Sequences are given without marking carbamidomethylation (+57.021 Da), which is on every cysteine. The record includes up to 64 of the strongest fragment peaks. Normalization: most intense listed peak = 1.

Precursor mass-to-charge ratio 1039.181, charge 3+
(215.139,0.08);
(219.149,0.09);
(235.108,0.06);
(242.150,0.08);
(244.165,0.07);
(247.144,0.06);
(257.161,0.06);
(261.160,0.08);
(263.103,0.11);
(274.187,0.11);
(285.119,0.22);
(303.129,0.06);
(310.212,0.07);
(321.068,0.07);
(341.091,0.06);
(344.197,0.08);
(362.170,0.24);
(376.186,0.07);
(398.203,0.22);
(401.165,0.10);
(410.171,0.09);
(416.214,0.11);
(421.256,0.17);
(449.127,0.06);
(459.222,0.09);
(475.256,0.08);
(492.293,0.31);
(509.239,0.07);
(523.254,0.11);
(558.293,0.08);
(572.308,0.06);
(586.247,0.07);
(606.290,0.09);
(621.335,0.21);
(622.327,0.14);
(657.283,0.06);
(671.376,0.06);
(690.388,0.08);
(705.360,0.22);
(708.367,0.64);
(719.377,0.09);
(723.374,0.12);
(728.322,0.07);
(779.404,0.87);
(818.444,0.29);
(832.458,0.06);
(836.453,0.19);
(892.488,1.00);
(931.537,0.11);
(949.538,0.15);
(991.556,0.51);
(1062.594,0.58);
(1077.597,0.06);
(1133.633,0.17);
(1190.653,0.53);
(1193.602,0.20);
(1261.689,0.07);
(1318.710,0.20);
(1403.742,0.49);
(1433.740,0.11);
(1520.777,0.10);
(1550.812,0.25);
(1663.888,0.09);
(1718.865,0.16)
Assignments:
274.19	y2 +VR
421.26	y3 +F
492.29	y4 +A
621.34	y5 +E
708.37	y6 +S
779.40	y7 +A
892.49	y8 +L
991.56	y9 +V
1062.59	y10 +A
1133.63	y11 +A
1190.65	y12 +G
1261.69	y13 +A
1318.71	y14 +G
1433.74	y15 +D
1520.78	y16 +S
1718.87	y18 +PT
247.14	b2 +VF
362.17	b3 +D
509.24	b4 +F
622.33	b5 +L
723.37	b6 +T
836.45	b7 +L
949.54	b8 +L
1077.60	b9 +Q
257.16	y2-NH3
705.36	b6-H2O
818.44	b7-H2O
219.15	a2
215.14	internal LT
235.11	internal FD-CO
242.15	internal LQ
261.16	internal FL
263.10	internal FD
321.07	internal CC
376.19	internal DFL
401.17	internal PTSD
410.17	internal FDF
449.13	internal QCC
523.25	internal FDFL
Putative IDs:
- VFDFLTLLQCCPTSDGAGAAVLASEAFVR | 0.99
Calculated monoisotopic mass: 3114.5154 Da
Intensity explained: 74%
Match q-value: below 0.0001
Protein: Sterol carrier protein 2 (scp2a, A0A8P4K8Q8)
Neutral mass: 3114.521 Da
Stretches of unproven order: V1-F2, P12-T13, V28-R29
Likely also present: NSTIIFPLPLEMMQGFIK (2+), giving b3 303.13, b4 416.21, y10 1193.60, y12 1403.74, y13 1550.81, y14 1663.89

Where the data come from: organism=Dicentrarchus labrax. Experimental condition: material: liver; time: 85 days of feeding. Digested with trypsin. Instrument | Q Exactive.